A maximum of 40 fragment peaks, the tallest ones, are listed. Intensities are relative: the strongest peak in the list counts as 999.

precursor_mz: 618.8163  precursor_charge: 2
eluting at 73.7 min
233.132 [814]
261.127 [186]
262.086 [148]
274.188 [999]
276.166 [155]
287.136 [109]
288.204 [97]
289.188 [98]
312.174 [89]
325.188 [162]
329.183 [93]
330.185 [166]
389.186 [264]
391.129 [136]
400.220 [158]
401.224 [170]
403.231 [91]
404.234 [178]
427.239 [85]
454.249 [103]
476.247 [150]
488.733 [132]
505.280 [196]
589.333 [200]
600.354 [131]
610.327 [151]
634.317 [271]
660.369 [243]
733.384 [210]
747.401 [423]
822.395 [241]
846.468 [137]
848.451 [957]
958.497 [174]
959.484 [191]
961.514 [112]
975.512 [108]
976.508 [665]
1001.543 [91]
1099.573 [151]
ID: M(ox)LQTSAISDVR [99%]
Modified residues: oxidation on M1; Molecular formula: C50H89N15O19S; Bond coverage: 7 of 10; Protein match: Dihydroorotate dehydrogenase, electron transfer subunit (pyrDII, Q8KB48); Residues whose order the peaks leave open: M1-L2, S8-D9, V10-R11
Marked peaks:
a2	233.132
b2	261.127
y2	274.188
b3-CH4SO	325.188
b3	389.186
y4	476.247
y5	589.333
y6	660.369
y7	747.401
y8	848.451
y9-H2O	958.497
y9-NH3	959.484
y9	976.508

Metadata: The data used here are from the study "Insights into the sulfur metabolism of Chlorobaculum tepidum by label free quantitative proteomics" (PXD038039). Derived from Chlorobaculum tepidum TLS. Sample details: material: whole cell lysate; time: 40 hours post incubation. Proteolysis was carried out with trypsin. Fragmentation = HCD.